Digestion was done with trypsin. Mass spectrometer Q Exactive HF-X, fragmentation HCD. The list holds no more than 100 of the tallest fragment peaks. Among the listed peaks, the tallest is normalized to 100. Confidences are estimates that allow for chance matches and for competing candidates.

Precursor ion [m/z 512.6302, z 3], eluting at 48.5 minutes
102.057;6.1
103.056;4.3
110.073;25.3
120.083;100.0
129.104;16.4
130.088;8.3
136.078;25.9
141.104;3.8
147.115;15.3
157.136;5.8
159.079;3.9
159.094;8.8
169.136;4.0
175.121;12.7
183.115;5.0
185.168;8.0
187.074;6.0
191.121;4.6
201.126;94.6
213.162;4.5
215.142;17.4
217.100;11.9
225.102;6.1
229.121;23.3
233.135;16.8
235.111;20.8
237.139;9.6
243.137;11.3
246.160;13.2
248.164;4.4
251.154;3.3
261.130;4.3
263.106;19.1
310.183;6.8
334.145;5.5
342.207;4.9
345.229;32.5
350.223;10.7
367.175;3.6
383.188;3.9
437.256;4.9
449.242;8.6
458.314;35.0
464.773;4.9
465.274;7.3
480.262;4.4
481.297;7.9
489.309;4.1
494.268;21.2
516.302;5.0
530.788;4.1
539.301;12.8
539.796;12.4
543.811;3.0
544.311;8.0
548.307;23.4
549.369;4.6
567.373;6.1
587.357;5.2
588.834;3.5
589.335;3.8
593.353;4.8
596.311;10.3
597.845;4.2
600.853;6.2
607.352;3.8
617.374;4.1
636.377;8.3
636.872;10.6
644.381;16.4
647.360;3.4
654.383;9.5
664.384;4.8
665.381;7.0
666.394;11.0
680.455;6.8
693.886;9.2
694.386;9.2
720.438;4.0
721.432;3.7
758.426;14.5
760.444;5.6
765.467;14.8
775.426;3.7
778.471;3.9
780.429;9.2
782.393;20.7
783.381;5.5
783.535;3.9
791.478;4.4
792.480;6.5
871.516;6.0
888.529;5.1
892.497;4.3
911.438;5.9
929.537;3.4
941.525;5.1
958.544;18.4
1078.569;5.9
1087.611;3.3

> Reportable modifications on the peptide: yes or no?
None.

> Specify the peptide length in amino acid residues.
14 residues in total.

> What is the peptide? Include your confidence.
DLLVHSINGEIVAR
Match confidence: 0.99

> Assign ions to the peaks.
102.057 = E immonium, 110.073 = H immonium, 175.121 = y1, 201.126 = a2, 229.121 = b2, 246.160 = y2, 342.207 = b3, 345.229 = y3, 350.223 = internal LVH, 437.256 = internal LVHS, 458.314 = y4, 539.301 = y10-H2O^2, 539.796 = y10-NH3^2, 548.307 = y10^2, 587.357 = y5, 588.834 = y11-H2O^2, 589.335 = y11-H2O^2 13C, 597.845 = y11^2, 644.381 = y6, 647.360 = b6-H2O, 654.383 = y12^2, 758.426 = y7, 760.444 = b7-H2O, 871.516 = y8, 892.497 = b8, 941.525 = y9-NH3, 958.544 = y9, 1078.569 = b10
Probably mixed in: FDAIGTHALIPSYK, charge 3, m/z 511.62; its peaks: 147.115 = y1, 263.106 = b2, 334.145 = b3, 494.268 = y4, 607.352 = y5, 720.438 = y6, 791.478 = y7